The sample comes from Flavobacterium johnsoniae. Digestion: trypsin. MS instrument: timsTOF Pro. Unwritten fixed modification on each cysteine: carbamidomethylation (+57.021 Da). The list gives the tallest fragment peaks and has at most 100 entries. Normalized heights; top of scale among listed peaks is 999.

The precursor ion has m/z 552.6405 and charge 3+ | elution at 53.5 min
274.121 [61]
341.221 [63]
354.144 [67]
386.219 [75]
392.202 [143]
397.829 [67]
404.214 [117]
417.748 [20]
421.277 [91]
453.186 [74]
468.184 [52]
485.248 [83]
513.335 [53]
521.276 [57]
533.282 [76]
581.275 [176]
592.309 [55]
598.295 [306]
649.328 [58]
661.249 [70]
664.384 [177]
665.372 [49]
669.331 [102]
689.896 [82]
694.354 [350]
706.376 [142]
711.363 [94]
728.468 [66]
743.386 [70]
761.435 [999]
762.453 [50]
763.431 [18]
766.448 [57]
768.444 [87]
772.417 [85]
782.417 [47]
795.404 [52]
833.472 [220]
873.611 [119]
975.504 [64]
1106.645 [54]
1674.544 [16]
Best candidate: NQQNLLLAPLFAASR 60%
Peak assignments:
761.435 → y7+
694.354 → b6-NH3+
598.295 → b5+
664.384 → y6+
581.275 → b5-NH3+
533.282 → y5-H2O+
386.219 → y4-H2O+
354.144 → b3-NH3+
341.221 → internal NLL
468.184 → b4-NH3+
762.453 → y14-H2O++